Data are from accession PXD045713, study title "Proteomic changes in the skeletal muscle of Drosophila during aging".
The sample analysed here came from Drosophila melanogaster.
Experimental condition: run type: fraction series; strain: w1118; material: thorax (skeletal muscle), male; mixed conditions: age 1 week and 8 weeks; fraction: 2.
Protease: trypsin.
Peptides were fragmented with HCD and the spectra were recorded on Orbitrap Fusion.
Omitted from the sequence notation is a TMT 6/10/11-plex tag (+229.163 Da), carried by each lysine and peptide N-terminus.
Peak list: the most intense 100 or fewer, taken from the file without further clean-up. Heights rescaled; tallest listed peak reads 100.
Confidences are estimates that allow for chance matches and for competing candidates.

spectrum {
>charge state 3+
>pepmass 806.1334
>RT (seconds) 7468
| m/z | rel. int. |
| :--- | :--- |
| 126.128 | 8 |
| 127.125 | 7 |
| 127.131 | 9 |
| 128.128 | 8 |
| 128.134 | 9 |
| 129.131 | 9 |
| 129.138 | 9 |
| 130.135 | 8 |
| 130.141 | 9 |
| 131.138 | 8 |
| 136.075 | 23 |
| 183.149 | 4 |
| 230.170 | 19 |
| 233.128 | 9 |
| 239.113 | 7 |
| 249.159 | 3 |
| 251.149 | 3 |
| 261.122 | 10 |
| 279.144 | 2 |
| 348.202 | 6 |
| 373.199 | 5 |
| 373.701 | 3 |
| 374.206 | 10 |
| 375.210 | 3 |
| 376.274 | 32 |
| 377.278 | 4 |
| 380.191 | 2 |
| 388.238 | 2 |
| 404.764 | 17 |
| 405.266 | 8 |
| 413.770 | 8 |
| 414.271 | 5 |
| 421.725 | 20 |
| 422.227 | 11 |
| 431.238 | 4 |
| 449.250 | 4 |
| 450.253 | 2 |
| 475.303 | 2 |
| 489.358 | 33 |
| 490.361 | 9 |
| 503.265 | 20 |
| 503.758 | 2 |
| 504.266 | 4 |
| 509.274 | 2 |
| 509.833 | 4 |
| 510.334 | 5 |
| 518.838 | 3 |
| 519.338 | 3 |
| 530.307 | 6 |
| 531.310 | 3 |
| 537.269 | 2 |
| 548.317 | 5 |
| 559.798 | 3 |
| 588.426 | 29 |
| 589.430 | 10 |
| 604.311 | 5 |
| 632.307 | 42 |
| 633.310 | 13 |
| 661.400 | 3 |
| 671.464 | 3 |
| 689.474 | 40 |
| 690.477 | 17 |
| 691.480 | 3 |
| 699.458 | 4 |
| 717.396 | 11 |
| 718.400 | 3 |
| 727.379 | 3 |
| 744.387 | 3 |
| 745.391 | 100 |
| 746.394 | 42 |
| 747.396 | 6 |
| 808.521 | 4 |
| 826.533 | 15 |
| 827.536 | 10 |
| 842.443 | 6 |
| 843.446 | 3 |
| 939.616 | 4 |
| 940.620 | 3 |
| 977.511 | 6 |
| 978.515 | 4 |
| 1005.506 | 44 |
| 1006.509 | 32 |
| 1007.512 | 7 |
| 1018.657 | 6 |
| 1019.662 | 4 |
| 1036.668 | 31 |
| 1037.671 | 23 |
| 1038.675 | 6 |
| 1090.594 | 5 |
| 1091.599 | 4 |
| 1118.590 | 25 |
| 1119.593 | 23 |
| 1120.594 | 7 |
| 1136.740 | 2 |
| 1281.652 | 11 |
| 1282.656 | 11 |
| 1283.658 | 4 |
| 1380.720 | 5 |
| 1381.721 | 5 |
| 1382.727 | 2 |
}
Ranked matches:
1. SADELPYLYVPLHTVIK (99%)
Explained intensity: 92% | Observed mass: 2415.378 Da | Residues whose order the peaks leave open: S1-A2
Assignments: 376.274 (y1); 489.358 (y2); 588.426 (y3); 689.474 (y4); 826.533 (y5); 413.770 (y5++); 939.616 (y6); 1036.668 (y7); 518.838 (y7++); 388.238 (b2); 503.265 (b3); 632.307 (b4); 745.391 (b5); 842.443 (b6); 1005.506 (b7); 1118.590 (b8); 1281.652 (b9); 1380.720 (b10); 671.464 (y4-H2O); 808.521 (y5-H2O); 404.764 (y5-H2O++); 1018.657 (y7-H2O); 509.833 (y7-H2O++); 727.379 (b5-H2O); 604.311 (a4); 717.396 (a5); 977.511 (a7); 1090.594 (a8); 233.128 (internal-PY-CO); 239.113 (internal-HT); 251.149 (internal-LH); 261.122 (internal-PY); 348.202 (internal-PLH); 374.206 (internal-LPY); 449.250 (internal-PLHT); 537.269 (internal-PYLY); 548.317 (internal-PLHTV); 661.400 (internal-PLHTVI); 136.075 (immonium Y); 230.170 (tag ion); 126.128 (tag reporter); 127.125 (tag reporter); 127.131 (tag reporter); 128.128 (tag reporter); 128.134 (tag reporter); 129.131 (tag reporter); 129.138 (tag reporter); 130.135 (tag reporter); 130.141 (tag reporter); 131.138 (tag reporter); 375.210 (internal-LPY isotope); 377.278 (y1 isotope); 405.266 (y5-H2O++ isotope); 414.271 (y5++ isotope); 450.253 (internal-PLHT isotope); 490.361 (y2 isotope); 504.266 (b3 isotope); 510.334 (y7-H2O++ isotope); 519.338 (y7++ isotope); 589.430 (y3 isotope); 633.310 (b4 isotope); 690.477 (y4 isotope); 691.480 (y4 2nd isotope); 718.400 (a5 isotope); 746.394 (b5 isotope); 747.396 (b5 2nd isotope); 827.536 (y5 isotope); 843.446 (b6 isotope); 940.620 (y6 isotope); 978.515 (a7 isotope); 1006.509 (b7 isotope); 1007.512 (b7 2nd isotope); 1019.662 (y7-H2O isotope); 1037.671 (y7 isotope); 1038.675 (y7 2nd isotope); 1091.599 (a8 isotope); 1119.593 (b8 isotope); 1120.594 (b8 2nd isotope); 1282.656 (b9 isotope); 1283.658 (b9 2nd isotope); 1381.721 (b10 isotope); 1382.727 (b10 2nd isotope)